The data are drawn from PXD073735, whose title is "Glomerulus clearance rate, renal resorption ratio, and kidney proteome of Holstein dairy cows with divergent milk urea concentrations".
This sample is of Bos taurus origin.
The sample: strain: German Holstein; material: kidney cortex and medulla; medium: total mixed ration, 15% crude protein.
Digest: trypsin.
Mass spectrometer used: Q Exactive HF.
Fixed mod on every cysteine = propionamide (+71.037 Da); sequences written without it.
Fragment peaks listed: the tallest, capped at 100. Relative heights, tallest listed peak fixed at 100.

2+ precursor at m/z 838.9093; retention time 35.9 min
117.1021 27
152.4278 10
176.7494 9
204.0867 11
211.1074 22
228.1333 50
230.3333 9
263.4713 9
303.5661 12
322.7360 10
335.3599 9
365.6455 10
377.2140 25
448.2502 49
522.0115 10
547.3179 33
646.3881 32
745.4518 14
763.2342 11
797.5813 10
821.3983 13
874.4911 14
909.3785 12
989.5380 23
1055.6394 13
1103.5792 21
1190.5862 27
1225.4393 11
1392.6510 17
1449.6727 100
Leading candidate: VQGSDSNDEVVVATTR, firm, 99%
Modified residues: none; Formula: C67H113N21O29; Mass error: +1.6 ppm; Matched intensity: 69%; Bonds covered: 11 of 15; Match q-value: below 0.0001; From protein: Valine--tRNA ligase (VARS1, E1BLV6); Position in protein: 523-538; Taxon: Bos taurus; Observed mass: 1675.804 Da; Order not shown by the fragments: V1-Q2, S4-D5, T14-R16
Fragment ions: b2-NH3 211.11 | b2 228.13 | y3 377.21 | y4 448.25 | y5 547.32 | y6 646.39 | y7 745.45 | y8 874.49 | y9 989.54 | y10 1103.58 | y11 1190.59 | y13 1392.65 | y14 1449.67